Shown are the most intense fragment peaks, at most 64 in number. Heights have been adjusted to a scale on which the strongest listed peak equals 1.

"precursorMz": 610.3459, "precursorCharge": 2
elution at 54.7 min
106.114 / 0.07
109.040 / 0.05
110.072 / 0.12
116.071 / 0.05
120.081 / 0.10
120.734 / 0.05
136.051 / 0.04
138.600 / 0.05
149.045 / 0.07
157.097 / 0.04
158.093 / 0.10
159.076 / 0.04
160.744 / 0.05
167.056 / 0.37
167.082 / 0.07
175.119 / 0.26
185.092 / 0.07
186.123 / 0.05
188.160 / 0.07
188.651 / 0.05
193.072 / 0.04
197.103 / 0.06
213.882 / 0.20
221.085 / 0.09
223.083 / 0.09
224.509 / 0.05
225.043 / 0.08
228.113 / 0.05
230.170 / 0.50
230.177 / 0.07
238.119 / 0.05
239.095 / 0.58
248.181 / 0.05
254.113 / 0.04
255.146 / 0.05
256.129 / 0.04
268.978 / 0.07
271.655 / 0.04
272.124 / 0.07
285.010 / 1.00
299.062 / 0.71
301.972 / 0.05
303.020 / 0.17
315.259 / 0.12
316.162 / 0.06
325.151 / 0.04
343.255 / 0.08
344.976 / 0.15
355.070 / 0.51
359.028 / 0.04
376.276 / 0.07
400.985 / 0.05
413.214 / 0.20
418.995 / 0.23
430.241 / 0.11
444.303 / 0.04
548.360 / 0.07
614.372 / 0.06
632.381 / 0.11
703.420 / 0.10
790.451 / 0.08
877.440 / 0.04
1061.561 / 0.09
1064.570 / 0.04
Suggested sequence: (+229.16)-LTSTASPSAR
Chance of being right: 99%
PTMs: a TMT 6/10/11-plex tag on the N-terminus; Calculated mass: 1218.6771 Da; Error: +0.1 ppm; Matched intensity: 23%; Bond coverage: 6 of 9; Neutral mass: 1218.677 Da
Explained peaks:
106.114 / 0.07 "?"
109.040 / 0.05 "?"
110.072 / 0.12 "?"
116.071 / 0.05 "?"
120.081 / 0.10 "?"
120.734 / 0.05 "?"
136.051 / 0.04 "?"
138.600 / 0.05 "?"
149.045 / 0.07 "?"
157.097 / 0.04 "?"
158.093 / 0.10 "y1-NH3"
159.076 / 0.04 "?"
160.744 / 0.05 "?"
167.056 / 0.37 "?"
167.082 / 0.07 "?"
175.119 / 0.26 "y1"
185.092 / 0.07 "?"
186.123 / 0.05 "?"
188.160 / 0.07 "?"
188.651 / 0.05 "?"
193.072 / 0.04 "?"
197.103 / 0.06 "?"
213.882 / 0.20 "?"
221.085 / 0.09 "?"
223.083 / 0.09 "?"
224.509 / 0.05 "?"
225.043 / 0.08 "?"
228.113 / 0.05 "?"
230.170 / 0.50 "intact tag"
230.177 / 0.07 "?"
238.119 / 0.05 "?"
239.095 / 0.58 "?"
248.181 / 0.05 "?"
254.113 / 0.04 "?"
255.146 / 0.05 "?"
256.129 / 0.04 "?"
268.978 / 0.07 "?"
271.655 / 0.04 "?"
272.124 / 0.07 "?"
285.010 / 1.00 "?"
299.062 / 0.71 "?"
301.972 / 0.05 "?"
303.020 / 0.17 "?"
315.259 / 0.12 "a1"
316.162 / 0.06 "y3-NH3"
325.151 / 0.04 "?"
343.255 / 0.08 "b1"
344.976 / 0.15 "?"
355.070 / 0.51 "?"
359.028 / 0.04 "?"
376.276 / 0.07 "?"
400.985 / 0.05 "?"
413.214 / 0.20 "y4-NH3"
418.995 / 0.23 "?"
430.241 / 0.11 "y4"
444.303 / 0.04 "b2"
548.360 / 0.07 "?"
614.372 / 0.06 "b4-H2O"
632.381 / 0.11 "b4"
703.420 / 0.10 "b5"
790.451 / 0.08 "b6"
877.440 / 0.04 "y9"
1061.561 / 0.09 "?"
1064.570 / 0.04 "?"

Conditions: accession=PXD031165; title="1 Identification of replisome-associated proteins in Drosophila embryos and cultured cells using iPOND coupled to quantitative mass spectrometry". Taxonomy: Drosophila melanogaster. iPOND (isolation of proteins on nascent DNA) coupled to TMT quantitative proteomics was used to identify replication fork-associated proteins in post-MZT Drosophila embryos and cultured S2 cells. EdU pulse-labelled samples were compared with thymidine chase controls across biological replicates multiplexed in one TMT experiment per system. Conditions of this sample: material: whole embryos; time: 3-5 h after egg laying (post-MZT); extract: iPOND streptavidin pull-down of EdU-labelled nascent chromatin; multiplexed conditions: EdU pulse and thymidine chase replicates. The proteins had been digested by trypsin. The peptide ions were fragmented by HCD.